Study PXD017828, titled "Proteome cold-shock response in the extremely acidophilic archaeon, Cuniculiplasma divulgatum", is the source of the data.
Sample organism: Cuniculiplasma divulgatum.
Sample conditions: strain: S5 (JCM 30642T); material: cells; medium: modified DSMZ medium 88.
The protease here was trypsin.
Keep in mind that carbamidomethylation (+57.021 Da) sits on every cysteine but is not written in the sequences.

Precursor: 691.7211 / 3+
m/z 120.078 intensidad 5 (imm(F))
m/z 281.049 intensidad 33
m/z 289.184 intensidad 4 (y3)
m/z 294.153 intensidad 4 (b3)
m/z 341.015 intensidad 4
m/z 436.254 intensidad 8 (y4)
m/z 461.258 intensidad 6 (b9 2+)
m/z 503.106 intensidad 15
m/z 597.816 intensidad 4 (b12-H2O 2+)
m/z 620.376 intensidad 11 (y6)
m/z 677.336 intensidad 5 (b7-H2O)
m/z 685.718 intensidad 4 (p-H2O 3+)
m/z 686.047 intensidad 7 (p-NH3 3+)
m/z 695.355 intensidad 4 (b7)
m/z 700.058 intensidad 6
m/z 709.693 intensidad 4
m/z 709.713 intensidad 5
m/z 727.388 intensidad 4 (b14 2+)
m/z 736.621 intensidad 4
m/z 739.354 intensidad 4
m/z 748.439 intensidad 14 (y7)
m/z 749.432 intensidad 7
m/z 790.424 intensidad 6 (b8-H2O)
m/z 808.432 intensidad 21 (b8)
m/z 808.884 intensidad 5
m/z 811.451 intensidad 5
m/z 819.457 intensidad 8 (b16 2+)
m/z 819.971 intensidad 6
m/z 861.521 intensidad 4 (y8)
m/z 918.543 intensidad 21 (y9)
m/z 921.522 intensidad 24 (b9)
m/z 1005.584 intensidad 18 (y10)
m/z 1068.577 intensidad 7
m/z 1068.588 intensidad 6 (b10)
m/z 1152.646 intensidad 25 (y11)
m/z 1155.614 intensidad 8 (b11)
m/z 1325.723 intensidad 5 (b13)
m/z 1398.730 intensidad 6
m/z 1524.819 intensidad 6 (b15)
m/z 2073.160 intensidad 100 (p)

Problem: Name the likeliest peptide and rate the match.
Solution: {"GVHVNSTLIFSGIQALFAAK": "99%"}

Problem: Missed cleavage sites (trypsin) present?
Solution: It has none.

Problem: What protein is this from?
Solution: Probable transaldolase (CPM_0838, A0A1R4A6U0), residues 104 to 123 (not unique: other genes encoding it, 1).

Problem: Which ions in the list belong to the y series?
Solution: y3, y4, y6, y7, y8, y9, y10 and y11.

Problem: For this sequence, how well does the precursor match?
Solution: The calculated value is m/z 691.7212, and the resulting error is -0.2 ppm.